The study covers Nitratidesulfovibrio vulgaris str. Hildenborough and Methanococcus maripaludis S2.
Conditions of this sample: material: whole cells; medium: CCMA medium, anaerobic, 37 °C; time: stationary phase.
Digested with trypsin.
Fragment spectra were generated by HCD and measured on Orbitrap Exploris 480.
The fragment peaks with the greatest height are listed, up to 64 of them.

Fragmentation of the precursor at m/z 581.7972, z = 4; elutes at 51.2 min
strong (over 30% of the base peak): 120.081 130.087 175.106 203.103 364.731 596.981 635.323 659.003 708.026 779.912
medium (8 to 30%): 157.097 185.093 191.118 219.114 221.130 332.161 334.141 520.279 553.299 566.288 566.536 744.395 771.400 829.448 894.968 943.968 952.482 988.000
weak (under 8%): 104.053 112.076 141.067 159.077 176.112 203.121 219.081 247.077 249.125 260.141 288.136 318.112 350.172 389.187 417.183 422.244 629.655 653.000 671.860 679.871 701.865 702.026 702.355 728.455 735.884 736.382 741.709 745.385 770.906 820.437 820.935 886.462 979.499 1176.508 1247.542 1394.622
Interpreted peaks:
728.455	y6+
364.731	y6++
422.244	y7++
679.871	y11++
744.395	y12++
779.912	y13++
520.279	y13+++
829.448	y14++
553.299	y14+++
894.968	y15++
596.981	y15+++
952.482	y16++
635.323	y16+++
988.000	y17++
659.003	y17+++
708.026	y18+++
741.709	y19+++
203.103	b2+
350.172	b3+
735.884	y12-NH3++
770.906	y13-H2O++
771.400	y13-NH3++
820.437	y14-H2O++
820.935	y14-NH3++
886.462	y15-NH3++
943.968	y16-NH3++
185.093	b2-H2O+
332.161	b3-H2O+
175.106	a2+
191.118	int(FA-CO)
219.081	int(DM-CO)
219.114	int(FA)
221.130	int(TF-CO)
247.077	int(DM)
249.125	int(TF)
318.112	int(ADM)
334.141	int(FAD)
417.183	int(ADMV)
104.053	imm(M)
120.081	imm(F)
176.112	a2+ isotope
736.382	y12-NH3++ isotope
Call: TTFADMVAEMVREDVNLARR
Certainty: near certain
Modified residues: none
Monoisotopic mass: 2323.1413 Da
Precursor error: +7.9 ppm
Intensity explained: 84%
Cleavages seen: 11 of 19
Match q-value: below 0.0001
Residues the ladder does not order: M10-E13, V15-R20